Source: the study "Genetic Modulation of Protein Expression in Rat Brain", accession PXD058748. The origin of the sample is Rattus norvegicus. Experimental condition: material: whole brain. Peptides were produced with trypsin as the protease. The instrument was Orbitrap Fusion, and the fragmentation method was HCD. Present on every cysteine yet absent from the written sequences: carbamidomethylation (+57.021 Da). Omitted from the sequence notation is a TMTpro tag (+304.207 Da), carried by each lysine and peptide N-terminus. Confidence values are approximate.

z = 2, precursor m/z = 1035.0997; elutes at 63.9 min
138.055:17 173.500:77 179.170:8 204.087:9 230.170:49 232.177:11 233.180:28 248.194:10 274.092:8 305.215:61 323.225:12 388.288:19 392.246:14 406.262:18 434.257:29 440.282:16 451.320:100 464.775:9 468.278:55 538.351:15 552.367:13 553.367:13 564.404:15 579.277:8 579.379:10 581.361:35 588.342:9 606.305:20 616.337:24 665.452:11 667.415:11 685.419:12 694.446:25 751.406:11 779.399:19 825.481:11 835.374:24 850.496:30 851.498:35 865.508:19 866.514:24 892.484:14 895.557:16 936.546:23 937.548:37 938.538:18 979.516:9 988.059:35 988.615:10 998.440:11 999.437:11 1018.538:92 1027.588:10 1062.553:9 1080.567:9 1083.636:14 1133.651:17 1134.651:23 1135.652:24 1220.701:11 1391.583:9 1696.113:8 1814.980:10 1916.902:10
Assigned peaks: 451.320 (y1), 305.215 (whole tag), 468.278 (b1), 581.361 (b2), 850.496 (y5), 694.446 (b3), 1135.652 (y8 2nd isotope), 936.546 (b6), 1134.651 (y8 isotope), 865.508 (b5), 1133.651 (y8), 440.282 (a1), 553.367 (a2), 579.379 (y2)
Best hit: YLLGNAPVSPSSQK
Confidence: 99%
Mods: only the fixed ones | Molecular formula: C81[13C]14H155N19[15N]4O27 | Theoretical neutral mass: 2068.1814 Da | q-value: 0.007 | Source protein: Telomeric repeat-binding factor 2-interacting protein 1 (Terf2ip, Q5EAN7) | Taxon: Rattus norvegicus | Precursor neutral mass: 2068.185 Da | Order not fixed by the main ion series: G4-N5, P7-S9, P10-S12